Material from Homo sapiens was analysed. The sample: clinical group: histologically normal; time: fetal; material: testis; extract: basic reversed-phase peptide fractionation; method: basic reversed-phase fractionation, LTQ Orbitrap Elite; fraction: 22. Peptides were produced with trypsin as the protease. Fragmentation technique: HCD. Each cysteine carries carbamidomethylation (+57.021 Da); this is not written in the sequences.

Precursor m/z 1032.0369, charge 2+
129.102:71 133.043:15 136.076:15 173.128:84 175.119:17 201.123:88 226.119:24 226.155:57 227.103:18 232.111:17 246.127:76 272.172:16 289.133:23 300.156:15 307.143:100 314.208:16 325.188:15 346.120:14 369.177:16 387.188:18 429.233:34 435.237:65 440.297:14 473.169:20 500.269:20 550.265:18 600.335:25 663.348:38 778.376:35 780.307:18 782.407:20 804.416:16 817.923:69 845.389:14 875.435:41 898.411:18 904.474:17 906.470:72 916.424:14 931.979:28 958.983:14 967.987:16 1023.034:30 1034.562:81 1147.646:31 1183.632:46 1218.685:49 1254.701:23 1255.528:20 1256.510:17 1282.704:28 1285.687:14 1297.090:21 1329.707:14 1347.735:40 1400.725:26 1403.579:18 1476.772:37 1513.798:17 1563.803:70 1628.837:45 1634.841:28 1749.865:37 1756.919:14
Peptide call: SLLDASEEAIKKDLDKCK (high, 99%)
Modified residues: only the fixed ones; Formula: C87H151N23O32S; Mass error: -1.2 ppm; Matched intensity: 71%; Bonds covered: 16 of 17; From protein: Vinculin (VCL, P18206); Protein positions: 721-738; Species: Homo sapiens; Neutral mass: 2062.059 Da
Annotated peaks: y2+ at 307.143 | y3+ at 435.237 | y4+ at 550.265 | y5+ at 663.348 | y6+ at 778.376 | y7+ at 906.470 | y8+ at 1034.562 | y9+ at 1147.646 | y10+ at 1218.685 | y11+ at 1347.735 | y12+ at 1476.772 | y13+ at 1563.803 | y13++ at 782.407 | y14+ at 1634.841 | y14++ at 817.923 | y15+ at 1749.865 | y15++ at 875.435 | y16++ at 931.979 | b2+ at 201.123 | b3+ at 314.208 | b4+ at 429.233 | b5+ at 500.269 | b8+ at 845.389 | b9+ at 916.424 | b12+ at 1285.687 | b13+ at 1400.725 | b14+ at 1513.798 | b15+ at 1628.837 | b16+ at 1756.919 | b17++ at 958.983 | y1-H2O+ at 129.102 | y2-H2O+ at 289.133 | y11-H2O+ at 1329.707 | b9-H2O+ at 898.411 | a2+ at 173.128 | parent-H2O++ at 1023.034 | int. LDA at 300.156 | int. LDAS at 387.188 | immonium C(cam) at 133.043